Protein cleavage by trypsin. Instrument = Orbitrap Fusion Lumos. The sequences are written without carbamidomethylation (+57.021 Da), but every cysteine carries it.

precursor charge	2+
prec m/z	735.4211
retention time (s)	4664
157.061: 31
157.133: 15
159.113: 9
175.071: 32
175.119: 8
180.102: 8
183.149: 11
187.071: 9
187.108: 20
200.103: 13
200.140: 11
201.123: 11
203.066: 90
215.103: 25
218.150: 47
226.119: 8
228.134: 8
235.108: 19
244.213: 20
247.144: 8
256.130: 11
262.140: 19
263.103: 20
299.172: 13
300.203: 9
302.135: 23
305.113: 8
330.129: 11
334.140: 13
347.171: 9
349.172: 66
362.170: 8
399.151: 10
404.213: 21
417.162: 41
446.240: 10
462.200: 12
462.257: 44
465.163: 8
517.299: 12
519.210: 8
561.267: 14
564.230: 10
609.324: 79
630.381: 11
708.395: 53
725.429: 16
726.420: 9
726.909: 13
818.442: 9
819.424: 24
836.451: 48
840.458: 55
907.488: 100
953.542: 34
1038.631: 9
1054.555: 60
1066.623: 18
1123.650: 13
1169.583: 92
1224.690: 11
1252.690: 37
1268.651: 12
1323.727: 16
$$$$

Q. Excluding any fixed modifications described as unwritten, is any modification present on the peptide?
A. No, there is none to report.

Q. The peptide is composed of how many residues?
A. Residues: 13.

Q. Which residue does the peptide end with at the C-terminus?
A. That is lysine (K).

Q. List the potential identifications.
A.
1) RLNIIDDILGEAK, probability 0.99

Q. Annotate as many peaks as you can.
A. 218.150 y2 | 404.213 y4 | 517.299 y5 | 630.381 y6 | 725.429 b6 | 840.458 b7 | 953.542 b8 | 1066.623 b9 | 1123.650 b10 | 1252.690 b11 | 1323.727 b12 | 200.140 y2-18 | 201.123 y2-17 | 1038.631 a9 | 1224.690 a11 | 726.420 parent-18^2 | 726.909 parent-17^2
Further peaks fit a co-eluting peptide: SDVDFAQVFLSDK/2 at m/z 735.86, with 203.066 b2 | 262.140 y2 | 302.135 b3 | 349.172 y3 | 417.162 b4 | 462.257 y4 | 564.230 b5 | 609.324 y5 | 708.395 y6 | 836.451 y7 | 907.488 y8 | 1054.555 y9 | 1169.583 y10 | 1268.651 y11